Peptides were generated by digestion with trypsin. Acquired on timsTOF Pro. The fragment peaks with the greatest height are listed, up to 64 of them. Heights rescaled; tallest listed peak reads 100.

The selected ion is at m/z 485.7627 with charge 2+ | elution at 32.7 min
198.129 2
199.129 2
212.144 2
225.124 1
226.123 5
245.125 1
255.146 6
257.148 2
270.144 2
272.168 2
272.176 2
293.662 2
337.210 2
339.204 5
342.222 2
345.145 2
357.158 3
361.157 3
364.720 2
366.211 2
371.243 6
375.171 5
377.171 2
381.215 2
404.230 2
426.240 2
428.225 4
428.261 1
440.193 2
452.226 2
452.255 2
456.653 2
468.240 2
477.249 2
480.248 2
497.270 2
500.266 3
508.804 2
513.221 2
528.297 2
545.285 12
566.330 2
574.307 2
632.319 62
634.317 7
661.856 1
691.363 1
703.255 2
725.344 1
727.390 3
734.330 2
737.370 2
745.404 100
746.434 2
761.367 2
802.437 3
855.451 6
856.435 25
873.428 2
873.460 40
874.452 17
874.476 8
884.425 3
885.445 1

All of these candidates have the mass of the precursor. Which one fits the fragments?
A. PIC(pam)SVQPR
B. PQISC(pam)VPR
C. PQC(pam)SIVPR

Answer B: PQISC(pam)VPR. Looking at matched b and y ions, we get 2 for A, 9 for B and 5 for C.

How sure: almost certain
Marked peaks:
745.404 y6
632.319 y5
873.460 y7
856.435 y7-NH3
545.285 y4
255.146 y2-NH3
855.451 y7-H2O
371.243 y3
226.123 b2
339.204 b3
375.171 int. ISC(pam)
428.225 y7-H2O++
357.158 int. ISC(pam)-H2O
361.157 int. SC(pam)V
727.390 y6-H2O
477.249 p-NH3++
272.176 y2
426.240 b4